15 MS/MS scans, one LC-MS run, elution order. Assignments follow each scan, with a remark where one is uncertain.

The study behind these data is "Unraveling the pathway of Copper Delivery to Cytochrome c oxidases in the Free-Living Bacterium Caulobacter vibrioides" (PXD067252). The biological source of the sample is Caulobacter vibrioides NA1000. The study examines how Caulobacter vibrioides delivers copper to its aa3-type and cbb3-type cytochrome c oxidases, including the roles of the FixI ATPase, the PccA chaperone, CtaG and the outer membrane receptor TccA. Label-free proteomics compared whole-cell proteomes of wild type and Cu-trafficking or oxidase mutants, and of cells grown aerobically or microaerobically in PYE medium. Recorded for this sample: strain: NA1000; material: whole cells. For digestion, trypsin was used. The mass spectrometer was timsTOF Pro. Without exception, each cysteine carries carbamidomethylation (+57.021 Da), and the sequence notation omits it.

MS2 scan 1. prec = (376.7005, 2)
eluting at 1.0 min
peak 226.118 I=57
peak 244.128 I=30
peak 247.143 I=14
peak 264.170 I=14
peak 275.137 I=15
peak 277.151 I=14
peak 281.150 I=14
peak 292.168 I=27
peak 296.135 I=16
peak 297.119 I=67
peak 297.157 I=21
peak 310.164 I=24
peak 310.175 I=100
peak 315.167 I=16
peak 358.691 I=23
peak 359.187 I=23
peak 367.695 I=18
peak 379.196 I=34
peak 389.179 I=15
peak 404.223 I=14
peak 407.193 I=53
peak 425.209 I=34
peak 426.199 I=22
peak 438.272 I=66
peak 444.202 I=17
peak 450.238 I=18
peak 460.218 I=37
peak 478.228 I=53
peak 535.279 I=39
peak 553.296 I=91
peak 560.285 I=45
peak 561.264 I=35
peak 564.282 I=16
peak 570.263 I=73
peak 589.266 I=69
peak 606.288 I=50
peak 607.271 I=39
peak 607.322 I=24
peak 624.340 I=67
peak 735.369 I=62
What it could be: unassigned

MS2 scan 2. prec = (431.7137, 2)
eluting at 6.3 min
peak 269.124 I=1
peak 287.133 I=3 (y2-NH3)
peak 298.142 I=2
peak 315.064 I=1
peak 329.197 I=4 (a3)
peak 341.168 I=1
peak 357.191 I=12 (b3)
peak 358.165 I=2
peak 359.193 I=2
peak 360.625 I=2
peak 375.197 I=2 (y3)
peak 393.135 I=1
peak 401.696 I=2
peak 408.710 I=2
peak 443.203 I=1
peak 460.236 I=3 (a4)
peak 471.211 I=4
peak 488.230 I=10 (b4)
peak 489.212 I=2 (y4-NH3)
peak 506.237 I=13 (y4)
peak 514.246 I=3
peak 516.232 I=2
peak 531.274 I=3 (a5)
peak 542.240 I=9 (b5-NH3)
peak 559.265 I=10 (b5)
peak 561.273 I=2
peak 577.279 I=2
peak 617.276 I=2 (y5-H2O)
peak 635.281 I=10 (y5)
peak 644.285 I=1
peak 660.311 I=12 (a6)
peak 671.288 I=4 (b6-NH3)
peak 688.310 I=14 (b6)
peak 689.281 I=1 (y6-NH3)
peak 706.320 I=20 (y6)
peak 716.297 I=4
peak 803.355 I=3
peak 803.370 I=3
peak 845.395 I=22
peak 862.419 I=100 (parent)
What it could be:
- RAEMAER, probability 0.85
- REAMAER, probability 0.05
Modifications: none
Formula: C33H59N13O12S
Backbone bonds with an ion: 6 of 6

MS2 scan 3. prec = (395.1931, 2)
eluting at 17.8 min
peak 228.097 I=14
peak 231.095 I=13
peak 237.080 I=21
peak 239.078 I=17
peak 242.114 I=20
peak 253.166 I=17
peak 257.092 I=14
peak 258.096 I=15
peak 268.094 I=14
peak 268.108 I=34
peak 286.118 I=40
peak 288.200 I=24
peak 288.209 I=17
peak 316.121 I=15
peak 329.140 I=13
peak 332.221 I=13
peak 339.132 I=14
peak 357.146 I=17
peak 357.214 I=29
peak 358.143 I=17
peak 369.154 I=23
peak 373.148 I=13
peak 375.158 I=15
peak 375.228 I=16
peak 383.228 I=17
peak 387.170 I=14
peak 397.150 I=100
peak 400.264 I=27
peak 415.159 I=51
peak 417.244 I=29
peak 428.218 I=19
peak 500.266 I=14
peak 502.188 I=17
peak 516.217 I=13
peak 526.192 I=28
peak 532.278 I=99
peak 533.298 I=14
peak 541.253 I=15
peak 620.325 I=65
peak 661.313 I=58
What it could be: unknown

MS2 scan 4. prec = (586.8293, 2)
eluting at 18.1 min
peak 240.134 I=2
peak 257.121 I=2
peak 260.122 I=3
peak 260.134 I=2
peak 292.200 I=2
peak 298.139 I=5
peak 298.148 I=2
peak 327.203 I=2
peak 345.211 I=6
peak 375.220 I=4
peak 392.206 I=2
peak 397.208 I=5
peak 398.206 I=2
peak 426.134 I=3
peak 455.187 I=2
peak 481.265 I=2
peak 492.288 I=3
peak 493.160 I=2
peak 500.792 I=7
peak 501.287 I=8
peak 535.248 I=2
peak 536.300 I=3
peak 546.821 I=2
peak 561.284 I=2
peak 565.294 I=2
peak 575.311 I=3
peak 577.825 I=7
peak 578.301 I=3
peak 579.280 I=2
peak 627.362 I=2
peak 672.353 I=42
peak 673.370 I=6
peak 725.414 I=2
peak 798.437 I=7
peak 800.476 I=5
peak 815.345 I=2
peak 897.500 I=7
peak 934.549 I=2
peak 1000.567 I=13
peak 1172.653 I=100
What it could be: no peptide assigned

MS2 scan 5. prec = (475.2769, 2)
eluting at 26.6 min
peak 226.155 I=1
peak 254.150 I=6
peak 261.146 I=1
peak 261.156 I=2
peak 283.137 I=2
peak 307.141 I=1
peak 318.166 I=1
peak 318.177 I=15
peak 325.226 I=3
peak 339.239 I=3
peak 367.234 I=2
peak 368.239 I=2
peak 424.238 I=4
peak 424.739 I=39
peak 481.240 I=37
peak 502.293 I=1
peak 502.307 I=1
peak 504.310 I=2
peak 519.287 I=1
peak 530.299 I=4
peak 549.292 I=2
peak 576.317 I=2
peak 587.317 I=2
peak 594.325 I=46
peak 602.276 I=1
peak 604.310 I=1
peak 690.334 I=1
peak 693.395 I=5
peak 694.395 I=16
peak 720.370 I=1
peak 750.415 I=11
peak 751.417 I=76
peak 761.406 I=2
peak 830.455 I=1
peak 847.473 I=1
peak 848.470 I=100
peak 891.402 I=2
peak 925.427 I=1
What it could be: none found
Seems to contain ions of: VPGVLYGGGK, 2+, precursor 473.77. Ions: b3 254.150, y3 261.156, y4 318.177, y5 481.240, y6 594.325, y7 693.395, y8 750.415, y9 847.473

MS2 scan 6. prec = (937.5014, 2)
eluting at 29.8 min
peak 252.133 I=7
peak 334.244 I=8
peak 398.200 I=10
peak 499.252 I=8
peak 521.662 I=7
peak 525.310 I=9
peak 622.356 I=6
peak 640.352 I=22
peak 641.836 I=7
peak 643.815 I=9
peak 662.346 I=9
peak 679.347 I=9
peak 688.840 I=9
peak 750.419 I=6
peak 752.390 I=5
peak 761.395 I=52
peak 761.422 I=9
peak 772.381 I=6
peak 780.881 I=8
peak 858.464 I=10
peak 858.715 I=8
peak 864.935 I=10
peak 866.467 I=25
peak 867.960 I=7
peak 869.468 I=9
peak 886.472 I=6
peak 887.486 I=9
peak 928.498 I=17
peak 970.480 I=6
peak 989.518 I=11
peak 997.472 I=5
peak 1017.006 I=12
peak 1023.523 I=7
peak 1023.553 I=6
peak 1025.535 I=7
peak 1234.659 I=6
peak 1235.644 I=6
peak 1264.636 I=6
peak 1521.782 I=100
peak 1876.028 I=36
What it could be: no confident match

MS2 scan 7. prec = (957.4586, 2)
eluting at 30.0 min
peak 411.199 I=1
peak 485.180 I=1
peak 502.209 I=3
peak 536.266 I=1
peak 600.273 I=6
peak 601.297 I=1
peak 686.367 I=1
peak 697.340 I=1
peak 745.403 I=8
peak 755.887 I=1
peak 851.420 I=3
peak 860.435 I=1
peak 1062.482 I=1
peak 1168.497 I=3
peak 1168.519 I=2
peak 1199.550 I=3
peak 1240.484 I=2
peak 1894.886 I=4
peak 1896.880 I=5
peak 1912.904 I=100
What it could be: no peptide assigned
Seems to contain ions of: NGACVVIHSDDPIMTQR, 2+, precursor 956.95. Ions: b5 502.209, y6 745.403, b8 851.420, y7 860.435, y9 1062.482, y10 1199.550

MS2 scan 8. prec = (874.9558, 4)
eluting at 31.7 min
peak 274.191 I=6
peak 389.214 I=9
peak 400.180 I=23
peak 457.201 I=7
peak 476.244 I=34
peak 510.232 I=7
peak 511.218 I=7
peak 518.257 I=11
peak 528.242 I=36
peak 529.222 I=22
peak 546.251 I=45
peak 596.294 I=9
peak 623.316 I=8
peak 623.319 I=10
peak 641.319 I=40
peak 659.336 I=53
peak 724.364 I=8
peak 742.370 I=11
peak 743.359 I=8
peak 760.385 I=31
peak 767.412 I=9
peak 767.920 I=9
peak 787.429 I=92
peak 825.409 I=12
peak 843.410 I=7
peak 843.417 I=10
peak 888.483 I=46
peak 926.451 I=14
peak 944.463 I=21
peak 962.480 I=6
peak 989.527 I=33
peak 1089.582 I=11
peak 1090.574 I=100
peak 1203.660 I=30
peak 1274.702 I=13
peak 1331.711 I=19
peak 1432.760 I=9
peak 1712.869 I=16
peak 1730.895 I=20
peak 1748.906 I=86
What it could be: no peptide assigned

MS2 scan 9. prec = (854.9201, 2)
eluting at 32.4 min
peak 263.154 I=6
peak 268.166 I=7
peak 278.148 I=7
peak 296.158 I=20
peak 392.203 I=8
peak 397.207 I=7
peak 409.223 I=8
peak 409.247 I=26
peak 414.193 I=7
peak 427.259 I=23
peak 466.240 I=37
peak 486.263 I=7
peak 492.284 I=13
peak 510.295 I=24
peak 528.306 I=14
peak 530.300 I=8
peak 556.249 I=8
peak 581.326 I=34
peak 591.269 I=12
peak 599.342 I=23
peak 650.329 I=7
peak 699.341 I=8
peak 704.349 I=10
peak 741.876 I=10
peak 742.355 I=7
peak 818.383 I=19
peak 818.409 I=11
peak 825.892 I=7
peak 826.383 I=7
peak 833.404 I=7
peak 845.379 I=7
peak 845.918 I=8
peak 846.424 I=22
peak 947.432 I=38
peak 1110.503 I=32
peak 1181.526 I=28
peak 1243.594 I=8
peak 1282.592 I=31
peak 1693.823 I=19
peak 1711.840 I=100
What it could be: none found

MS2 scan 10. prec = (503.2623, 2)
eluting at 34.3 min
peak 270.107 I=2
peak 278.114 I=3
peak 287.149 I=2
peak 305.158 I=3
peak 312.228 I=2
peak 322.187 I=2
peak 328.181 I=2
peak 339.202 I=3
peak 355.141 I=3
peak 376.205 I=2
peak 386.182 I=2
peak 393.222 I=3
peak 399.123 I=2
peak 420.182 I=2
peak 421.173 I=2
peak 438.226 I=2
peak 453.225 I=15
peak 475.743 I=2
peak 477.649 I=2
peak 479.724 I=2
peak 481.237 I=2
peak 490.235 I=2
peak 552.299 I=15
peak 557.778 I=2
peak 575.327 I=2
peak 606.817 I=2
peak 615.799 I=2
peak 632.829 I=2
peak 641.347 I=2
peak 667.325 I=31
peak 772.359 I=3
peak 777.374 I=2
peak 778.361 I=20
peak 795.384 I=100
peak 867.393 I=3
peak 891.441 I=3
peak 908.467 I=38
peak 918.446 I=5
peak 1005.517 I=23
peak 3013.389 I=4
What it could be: no peptide assigned

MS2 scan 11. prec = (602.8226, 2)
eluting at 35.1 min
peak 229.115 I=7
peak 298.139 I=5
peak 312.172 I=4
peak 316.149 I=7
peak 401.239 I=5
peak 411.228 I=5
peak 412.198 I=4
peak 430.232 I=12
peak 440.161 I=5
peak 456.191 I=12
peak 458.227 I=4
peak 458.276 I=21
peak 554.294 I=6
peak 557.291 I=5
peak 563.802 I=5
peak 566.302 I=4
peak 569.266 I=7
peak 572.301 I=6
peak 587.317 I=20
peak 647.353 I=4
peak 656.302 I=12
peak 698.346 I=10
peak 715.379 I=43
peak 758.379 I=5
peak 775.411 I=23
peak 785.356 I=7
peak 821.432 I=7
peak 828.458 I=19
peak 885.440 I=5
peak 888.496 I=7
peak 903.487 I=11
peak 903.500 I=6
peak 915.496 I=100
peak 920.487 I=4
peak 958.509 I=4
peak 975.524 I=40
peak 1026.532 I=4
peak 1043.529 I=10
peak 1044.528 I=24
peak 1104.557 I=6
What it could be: none found

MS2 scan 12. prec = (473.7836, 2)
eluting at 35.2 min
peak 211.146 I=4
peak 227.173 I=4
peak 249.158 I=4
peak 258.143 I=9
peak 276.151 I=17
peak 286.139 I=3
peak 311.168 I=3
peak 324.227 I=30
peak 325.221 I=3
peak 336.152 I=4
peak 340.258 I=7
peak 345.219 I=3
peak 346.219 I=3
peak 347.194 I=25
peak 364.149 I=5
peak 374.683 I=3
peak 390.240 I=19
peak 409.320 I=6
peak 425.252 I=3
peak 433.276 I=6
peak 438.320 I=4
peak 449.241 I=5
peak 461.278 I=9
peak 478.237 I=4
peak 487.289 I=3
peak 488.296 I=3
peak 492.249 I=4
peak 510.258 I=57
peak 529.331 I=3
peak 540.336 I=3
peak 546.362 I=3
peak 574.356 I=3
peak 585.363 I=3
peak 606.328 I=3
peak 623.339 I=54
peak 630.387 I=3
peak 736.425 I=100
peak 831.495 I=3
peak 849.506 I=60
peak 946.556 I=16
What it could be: not identified

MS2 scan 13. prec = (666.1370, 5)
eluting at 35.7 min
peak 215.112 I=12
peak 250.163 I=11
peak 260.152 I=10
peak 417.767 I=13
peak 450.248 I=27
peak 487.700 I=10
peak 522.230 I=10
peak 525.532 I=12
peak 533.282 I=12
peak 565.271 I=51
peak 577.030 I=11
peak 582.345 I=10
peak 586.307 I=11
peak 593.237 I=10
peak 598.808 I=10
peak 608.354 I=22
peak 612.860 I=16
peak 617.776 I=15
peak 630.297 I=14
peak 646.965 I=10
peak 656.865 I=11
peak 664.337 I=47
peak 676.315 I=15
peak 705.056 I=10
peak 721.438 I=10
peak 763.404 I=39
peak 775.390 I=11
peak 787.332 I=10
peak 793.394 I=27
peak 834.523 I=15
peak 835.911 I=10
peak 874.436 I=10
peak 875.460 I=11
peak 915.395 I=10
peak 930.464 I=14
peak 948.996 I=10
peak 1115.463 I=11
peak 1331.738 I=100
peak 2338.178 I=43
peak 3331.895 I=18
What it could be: unidentified
Seems to contain ions of: KQLTHLLIYNNGEHPHQAQNPEVVDFAGR, 5+, precursor 665.94. Ions: y4 450.248, y5 565.271, b5 608.354, y6 664.337, b6 721.438, y7 763.404, b7 834.523

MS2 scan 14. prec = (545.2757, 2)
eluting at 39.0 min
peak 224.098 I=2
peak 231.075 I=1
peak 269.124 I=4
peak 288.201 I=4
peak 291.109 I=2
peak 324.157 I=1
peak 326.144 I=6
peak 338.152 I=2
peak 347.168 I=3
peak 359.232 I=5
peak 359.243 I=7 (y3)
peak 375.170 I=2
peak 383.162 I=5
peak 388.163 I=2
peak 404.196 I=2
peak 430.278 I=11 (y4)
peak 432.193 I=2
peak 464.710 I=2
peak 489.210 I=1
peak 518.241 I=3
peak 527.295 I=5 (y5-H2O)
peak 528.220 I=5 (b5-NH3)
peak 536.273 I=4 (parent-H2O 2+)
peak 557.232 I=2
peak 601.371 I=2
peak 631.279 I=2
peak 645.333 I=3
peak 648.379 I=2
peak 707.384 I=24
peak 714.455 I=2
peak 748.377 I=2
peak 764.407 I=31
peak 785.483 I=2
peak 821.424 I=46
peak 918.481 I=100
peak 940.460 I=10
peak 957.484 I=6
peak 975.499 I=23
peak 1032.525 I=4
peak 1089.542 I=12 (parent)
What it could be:
- MREAGDAIAR, probability 0.45
- something else, probability 0.55

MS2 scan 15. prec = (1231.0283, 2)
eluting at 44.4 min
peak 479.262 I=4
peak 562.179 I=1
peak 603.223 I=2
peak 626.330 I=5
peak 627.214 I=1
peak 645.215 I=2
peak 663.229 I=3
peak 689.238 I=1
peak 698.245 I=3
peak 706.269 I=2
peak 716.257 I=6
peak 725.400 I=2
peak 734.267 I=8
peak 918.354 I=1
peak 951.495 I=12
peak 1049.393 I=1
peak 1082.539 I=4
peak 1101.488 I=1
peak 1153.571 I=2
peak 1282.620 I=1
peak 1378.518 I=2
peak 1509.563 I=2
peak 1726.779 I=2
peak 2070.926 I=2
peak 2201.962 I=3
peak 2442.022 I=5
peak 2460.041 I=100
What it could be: no confident match
Seems to contain ions of: EEMGDTAPSMEEAMPEVFGQFK, 2+, precursor 1230.53. Ions: y4 479.262, b5 562.179, y5 626.330, b6 663.229, y6 725.400, b7 734.267, b9 918.354, y8 951.495, b10 1049.393, y9 1082.539, y10 1153.571, y11 1282.620, b13 1378.518, b14 1509.563, y15 1726.779, y19 2070.926, y20 2201.962